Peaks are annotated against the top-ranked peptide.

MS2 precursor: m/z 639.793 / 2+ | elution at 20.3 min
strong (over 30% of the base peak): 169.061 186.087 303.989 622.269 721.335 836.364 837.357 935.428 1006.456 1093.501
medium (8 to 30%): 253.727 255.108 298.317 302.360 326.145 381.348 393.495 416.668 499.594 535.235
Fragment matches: y5 535.24; y6 +S 622.27; y7 +V 721.34; y8 +D 836.36; y9 +V 935.43; y11 +SA 1093.50; b2 +GQ 186.09; b2-17 169.06; b3-18 255.11; b4-18 326.15
Putative peptide: GQSAVDVSGDESK
Posterior probability: 99%
Modified residues: none | Monoisotopic mass: 1277.5735 Da | Bonds covered: 6 of 12 | From protein: Craniofacial development protein 2 (CFDP2, O02751) | Taxon: Bos taurus | Precursor neutral mass: 1277.571 Da | Order taken from the database: G1-Q2, S3-A4, G9-K13

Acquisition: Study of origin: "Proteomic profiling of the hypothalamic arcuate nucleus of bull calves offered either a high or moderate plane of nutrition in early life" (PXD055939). Source organism: Bos taurus. Recorded for this sample: material: hypothalamic arcuate nucleus. Enzymatic digestion was performed using trypsin. Instrument used: Q Exactive HF. Fragmentation used: HCD.